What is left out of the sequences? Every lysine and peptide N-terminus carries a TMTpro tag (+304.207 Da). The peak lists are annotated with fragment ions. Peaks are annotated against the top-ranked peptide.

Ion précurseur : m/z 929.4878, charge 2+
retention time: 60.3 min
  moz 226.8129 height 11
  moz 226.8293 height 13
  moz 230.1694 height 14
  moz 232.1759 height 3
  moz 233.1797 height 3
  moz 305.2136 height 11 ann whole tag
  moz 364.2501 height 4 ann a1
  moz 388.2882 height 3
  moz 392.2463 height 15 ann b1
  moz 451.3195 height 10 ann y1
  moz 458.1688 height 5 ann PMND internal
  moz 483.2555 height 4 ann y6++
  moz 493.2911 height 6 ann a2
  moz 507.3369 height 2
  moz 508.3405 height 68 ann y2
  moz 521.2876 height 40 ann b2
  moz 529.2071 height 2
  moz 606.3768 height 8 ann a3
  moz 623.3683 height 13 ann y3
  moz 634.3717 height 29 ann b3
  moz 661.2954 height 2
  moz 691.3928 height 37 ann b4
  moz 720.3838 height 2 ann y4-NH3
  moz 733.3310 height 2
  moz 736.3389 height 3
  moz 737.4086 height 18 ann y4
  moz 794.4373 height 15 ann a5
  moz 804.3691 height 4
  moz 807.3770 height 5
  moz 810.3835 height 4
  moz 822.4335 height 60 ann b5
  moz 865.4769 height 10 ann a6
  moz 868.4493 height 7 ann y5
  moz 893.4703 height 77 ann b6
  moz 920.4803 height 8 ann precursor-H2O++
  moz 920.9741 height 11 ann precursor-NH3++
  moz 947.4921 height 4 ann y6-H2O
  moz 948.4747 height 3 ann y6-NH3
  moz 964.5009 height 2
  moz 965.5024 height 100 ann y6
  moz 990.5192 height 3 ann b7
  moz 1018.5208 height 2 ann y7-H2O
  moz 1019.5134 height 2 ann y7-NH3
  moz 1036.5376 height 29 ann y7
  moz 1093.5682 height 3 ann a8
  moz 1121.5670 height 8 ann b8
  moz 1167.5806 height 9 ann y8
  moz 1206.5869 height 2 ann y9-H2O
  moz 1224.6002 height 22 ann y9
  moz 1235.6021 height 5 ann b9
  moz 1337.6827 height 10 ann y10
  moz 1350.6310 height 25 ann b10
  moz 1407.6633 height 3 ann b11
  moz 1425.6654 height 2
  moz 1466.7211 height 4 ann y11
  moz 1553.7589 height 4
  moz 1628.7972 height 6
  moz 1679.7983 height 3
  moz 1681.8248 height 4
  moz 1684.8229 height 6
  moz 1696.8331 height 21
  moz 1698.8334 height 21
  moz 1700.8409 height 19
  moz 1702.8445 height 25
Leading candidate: SELGMAPMNDGK (very high, 99%)
Modifications: only the fixed ones | Formula: C66[13C]14H134N16[15N]4O25S2 | Error: -0.6 ppm | Share of listed intensity explained: 79% | Cleavages seen: 11 of 11 | Taxon: Bdellovibrio bacteriovorus | Residues whose order the peaks leave open: none

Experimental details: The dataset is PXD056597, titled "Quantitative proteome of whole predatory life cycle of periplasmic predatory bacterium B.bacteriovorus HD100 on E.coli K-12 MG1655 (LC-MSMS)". Organism(s): Bdellovibrio bacteriovorus HD100. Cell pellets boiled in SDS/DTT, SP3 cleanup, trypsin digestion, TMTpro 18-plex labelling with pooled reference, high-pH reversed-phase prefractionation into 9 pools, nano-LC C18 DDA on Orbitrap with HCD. Sample conditions: strain: HD100 and K-12 MG1655; material: cell pellet; genotype: wild type; medium: Ca/HEPES buffer. The proteins had been digested by trypsin. The mass spectrometer was Orbitrap Fusion Lumos.